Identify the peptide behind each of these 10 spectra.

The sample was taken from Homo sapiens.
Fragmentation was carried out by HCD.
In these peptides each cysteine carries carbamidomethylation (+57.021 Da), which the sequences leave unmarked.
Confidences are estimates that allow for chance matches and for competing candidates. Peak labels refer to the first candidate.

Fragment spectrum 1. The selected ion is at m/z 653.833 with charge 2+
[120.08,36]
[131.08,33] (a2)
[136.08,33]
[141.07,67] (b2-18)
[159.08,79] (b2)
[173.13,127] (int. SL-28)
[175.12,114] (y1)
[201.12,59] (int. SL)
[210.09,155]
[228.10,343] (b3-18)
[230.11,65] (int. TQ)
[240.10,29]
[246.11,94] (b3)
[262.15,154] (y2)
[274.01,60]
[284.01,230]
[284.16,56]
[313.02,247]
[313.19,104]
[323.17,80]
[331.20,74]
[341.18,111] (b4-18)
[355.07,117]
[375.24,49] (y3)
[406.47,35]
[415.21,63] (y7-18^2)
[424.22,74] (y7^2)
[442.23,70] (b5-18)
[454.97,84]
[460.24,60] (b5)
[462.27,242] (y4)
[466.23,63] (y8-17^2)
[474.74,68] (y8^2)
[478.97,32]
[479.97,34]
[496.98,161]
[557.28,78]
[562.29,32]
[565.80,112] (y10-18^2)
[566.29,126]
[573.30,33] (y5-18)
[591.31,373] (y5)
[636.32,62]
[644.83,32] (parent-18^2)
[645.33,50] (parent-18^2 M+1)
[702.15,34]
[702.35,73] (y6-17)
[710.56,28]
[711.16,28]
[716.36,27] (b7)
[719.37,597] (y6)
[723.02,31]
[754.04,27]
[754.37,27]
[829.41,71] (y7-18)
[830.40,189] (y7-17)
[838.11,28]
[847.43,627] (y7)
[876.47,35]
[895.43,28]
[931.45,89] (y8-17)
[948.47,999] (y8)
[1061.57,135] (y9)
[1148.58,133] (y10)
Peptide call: GTSLTQQESLSR
Confidence in the match: almost certain
Could also be: none
Modified residues: none
Calculated mass: 1305.6525 Da
Explained intensity: 72%
Protein: Interleukin-20 receptor subunit alpha (IL20RA, Q9UHF4)
Organism: Homo sapiens
Observed mass: 1305.651 Da

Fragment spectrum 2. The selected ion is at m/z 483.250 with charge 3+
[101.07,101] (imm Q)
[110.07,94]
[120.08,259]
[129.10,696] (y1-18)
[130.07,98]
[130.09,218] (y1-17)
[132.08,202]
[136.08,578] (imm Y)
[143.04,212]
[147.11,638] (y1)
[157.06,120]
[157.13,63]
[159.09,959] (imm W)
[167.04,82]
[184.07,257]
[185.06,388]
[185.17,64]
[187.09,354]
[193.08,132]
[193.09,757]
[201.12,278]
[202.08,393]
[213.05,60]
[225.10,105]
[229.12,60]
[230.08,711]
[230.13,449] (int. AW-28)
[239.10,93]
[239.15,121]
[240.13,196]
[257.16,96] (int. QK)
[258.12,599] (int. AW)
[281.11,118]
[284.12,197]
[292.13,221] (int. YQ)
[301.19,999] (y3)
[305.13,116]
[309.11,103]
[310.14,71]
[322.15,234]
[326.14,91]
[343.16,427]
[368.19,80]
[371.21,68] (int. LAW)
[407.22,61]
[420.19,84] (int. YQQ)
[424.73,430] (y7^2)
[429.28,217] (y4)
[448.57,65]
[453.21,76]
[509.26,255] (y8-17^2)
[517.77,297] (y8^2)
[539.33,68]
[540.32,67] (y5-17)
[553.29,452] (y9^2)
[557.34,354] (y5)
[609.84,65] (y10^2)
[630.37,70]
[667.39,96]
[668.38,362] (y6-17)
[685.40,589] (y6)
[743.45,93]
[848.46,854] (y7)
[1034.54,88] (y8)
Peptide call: (+43.01)-WLAWYQQKPGK
Confidence in the match: highly likely
Could also be: none
Modified residues: carbamylation on the N-terminus
Calculated mass: 1446.7408 Da
Explained intensity: 58%
Observed mass: 1446.728 Da

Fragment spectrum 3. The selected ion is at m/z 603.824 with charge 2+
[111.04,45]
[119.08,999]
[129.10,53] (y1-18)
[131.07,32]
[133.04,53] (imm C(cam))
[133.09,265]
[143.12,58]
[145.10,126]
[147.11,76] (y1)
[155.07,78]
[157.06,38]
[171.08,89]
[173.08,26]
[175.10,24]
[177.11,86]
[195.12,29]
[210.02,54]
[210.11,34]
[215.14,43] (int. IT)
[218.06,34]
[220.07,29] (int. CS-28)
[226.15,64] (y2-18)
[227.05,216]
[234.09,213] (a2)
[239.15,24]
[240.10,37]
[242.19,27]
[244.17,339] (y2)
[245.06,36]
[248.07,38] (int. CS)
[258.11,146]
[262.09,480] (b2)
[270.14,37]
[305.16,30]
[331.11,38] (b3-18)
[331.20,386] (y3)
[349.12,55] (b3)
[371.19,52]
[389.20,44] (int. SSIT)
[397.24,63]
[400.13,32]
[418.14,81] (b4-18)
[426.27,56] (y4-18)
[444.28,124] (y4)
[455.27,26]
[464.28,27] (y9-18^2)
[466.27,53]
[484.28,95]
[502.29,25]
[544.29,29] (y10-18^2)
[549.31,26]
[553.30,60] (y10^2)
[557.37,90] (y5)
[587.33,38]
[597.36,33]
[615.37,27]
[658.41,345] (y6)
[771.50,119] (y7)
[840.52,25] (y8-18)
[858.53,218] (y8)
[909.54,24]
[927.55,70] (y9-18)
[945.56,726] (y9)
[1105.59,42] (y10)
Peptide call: TCSSITILSPK
Confidence in the match: almost certain
Could also be: none
Modified residues: only the fixed ones
Calculated mass: 1205.6326 Da
Explained intensity: 56%
Protein: Kallikrein-10 (KLK10, O43240)
Organism: Homo sapiens
Observed mass: 1205.633 Da

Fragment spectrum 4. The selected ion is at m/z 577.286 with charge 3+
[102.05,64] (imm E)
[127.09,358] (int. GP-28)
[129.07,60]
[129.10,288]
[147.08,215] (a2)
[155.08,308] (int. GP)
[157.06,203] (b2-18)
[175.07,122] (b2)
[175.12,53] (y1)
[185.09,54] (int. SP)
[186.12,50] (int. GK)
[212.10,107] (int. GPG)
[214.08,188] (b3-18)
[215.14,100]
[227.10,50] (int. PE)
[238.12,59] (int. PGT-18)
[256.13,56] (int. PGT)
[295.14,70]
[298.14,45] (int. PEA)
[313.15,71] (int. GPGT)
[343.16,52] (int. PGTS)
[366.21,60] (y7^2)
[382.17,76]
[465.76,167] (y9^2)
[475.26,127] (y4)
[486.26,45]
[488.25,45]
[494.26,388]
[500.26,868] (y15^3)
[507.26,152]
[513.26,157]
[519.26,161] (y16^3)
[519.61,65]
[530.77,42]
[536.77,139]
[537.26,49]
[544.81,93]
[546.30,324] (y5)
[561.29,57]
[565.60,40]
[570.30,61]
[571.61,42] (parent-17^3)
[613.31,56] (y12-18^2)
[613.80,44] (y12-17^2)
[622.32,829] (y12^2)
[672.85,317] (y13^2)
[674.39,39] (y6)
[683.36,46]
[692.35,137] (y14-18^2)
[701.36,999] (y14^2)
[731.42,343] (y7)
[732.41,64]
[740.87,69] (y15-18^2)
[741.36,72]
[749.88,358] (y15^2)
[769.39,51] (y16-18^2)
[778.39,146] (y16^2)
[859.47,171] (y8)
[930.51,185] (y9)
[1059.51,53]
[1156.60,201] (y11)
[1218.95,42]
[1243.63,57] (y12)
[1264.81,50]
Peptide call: SSGPGTSPEAQGKASVNR
Confidence in the match: almost certain
Could also be: none
Modified residues: none
Calculated mass: 1728.8391 Da
Explained intensity: 78%
Protein: Hematopoietic progenitor cell antigen CD34 (CD34, P28906)
Organism: Homo sapiens
Observed mass: 1728.836 Da

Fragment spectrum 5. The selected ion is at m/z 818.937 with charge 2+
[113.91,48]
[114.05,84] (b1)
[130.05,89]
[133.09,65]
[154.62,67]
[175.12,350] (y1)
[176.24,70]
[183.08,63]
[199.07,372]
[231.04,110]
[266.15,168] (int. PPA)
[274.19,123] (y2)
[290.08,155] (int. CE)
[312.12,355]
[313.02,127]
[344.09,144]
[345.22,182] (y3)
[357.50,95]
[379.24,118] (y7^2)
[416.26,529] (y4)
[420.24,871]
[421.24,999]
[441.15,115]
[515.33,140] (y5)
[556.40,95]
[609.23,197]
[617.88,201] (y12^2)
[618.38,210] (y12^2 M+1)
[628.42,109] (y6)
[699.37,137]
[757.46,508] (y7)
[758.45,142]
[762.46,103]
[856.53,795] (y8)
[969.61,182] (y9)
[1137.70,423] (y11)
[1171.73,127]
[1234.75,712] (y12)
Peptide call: (+42.01)-ACEPPALVELVAAVR
Confidence in the match: almost certain
Could also be: none
Modified residues: acetylation on the N-terminus
Calculated mass: 1635.8654 Da
Explained intensity: 53%
Protein: Soluble scavenger receptor cysteine-rich domain-containing protein SSC5D (SSC5D, A1L4H1)
Organism: Homo sapiens
Observed mass: 1635.859 Da

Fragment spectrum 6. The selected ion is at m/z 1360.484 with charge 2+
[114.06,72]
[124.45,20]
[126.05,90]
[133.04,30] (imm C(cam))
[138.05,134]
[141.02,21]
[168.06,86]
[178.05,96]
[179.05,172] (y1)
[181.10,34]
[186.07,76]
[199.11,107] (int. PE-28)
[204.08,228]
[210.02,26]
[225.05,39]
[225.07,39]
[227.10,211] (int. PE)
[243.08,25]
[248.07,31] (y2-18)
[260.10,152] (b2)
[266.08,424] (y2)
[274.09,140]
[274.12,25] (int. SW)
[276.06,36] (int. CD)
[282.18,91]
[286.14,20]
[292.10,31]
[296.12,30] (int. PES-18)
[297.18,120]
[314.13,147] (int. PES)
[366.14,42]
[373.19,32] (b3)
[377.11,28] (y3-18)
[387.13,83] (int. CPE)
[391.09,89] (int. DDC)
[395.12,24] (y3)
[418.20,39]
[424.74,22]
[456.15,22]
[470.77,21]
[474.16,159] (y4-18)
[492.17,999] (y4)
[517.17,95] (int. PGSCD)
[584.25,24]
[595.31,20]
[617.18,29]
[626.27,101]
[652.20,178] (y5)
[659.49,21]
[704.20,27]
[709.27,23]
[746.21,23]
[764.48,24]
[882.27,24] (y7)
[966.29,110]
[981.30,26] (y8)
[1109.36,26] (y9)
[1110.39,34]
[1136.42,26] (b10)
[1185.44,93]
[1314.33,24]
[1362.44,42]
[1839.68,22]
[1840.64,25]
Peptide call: VCLPGSCDSCSDSWQVDDCPESC
Confidence in the match: highly likely
Could also be: none
Modified residues: only the fixed ones
Calculated mass: 2718.9601 Da
Explained intensity: 59%
Observed mass: 2718.953 Da

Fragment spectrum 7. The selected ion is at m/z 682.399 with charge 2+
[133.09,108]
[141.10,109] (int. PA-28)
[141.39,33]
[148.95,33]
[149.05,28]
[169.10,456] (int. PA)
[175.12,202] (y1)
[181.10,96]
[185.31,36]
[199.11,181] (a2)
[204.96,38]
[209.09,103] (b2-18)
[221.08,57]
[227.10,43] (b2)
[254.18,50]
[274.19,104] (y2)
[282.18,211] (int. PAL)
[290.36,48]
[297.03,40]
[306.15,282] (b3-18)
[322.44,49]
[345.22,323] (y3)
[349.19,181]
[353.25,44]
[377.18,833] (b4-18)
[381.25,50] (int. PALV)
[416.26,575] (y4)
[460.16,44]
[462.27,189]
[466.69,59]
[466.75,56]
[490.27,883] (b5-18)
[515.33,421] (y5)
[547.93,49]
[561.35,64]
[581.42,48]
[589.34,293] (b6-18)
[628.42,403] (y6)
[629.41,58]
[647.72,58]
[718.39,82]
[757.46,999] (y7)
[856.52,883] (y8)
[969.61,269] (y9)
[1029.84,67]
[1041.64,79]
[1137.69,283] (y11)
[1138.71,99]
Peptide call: EPPALVELVAAVR
Confidence in the match: almost certain
Could also be: none
Modified residues: none
Calculated mass: 1362.7871 Da
Explained intensity: 82%
Protein: Soluble scavenger receptor cysteine-rich domain-containing protein SSC5D (SSC5D, A1L4H1)
Organism: Homo sapiens
Observed mass: 1362.783 Da

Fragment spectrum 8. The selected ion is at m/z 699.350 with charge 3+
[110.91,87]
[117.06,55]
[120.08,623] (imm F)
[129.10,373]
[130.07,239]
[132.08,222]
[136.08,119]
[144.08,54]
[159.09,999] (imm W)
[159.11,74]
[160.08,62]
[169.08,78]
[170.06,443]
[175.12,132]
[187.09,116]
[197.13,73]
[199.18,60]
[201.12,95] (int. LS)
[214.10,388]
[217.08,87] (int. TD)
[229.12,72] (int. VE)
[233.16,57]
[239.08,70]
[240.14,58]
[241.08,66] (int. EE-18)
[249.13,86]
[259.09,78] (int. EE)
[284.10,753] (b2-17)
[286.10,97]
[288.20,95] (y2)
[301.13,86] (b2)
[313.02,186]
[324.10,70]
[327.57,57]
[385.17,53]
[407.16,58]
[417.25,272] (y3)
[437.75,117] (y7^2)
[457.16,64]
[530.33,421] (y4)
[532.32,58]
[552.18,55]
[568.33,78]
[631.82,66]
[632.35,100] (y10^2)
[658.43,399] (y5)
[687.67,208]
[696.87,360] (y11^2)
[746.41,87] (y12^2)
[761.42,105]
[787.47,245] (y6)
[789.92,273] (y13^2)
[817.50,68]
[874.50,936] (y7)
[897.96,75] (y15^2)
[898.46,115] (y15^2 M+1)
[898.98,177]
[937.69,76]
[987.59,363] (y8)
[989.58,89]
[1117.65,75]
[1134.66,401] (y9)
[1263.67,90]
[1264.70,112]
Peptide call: WNTDSVEEFLSEKLERI via the M+1 peak
Confidence in the match: highly likely
Could also be: none
Modified residues: none
Calculated mass: 2094.0269 Da
Explained intensity: 60%
Protein: Selenoprotein F (SELENOF, O60613)
Organism: Homo sapiens
Observed mass: 2095.028 Da (M+1 peak)

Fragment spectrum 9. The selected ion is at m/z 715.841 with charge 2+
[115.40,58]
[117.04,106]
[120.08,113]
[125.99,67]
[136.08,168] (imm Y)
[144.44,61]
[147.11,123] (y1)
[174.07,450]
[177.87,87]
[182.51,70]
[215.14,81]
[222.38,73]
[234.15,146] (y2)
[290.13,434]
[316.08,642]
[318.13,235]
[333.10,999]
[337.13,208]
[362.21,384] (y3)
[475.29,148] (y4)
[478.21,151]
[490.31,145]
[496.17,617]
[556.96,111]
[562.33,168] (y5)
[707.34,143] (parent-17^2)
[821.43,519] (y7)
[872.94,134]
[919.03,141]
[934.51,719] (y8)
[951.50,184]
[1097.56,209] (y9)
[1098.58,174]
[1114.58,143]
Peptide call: M(+15.99)WYIMQSIQSK
Confidence in the match: highly likely
Could also be: none
Modified residues: oxidation on M1
Calculated mass: 1429.6734 Da
Explained intensity: 33%
Protein: Ankyrin repeat and SOCS box protein 8 (ASB8, Q9H765)
Organism: Homo sapiens
Observed mass: 1429.667 Da

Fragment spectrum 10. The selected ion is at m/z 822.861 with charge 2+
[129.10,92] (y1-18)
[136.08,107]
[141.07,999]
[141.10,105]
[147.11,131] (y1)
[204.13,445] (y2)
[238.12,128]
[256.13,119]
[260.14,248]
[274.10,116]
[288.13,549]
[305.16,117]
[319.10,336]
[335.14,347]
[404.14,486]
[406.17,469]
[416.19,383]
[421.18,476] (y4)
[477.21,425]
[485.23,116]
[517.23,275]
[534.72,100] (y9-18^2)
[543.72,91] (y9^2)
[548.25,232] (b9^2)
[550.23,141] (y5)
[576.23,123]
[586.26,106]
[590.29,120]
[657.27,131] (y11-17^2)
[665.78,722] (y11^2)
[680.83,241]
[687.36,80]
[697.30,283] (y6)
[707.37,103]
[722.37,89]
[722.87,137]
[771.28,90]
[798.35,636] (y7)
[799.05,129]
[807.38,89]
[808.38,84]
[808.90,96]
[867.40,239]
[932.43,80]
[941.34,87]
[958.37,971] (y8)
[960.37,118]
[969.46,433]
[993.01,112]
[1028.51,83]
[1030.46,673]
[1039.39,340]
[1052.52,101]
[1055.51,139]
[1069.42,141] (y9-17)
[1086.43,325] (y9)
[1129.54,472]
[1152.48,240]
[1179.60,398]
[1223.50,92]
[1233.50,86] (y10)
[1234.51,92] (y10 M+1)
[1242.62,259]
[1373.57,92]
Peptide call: GEKPFQCTFEGCGK
Confidence in the match: almost certain
Could also be: none
Modified residues: only the fixed ones
Calculated mass: 1643.7072 Da
Explained intensity: 32%
Observed mass: 1643.707 Da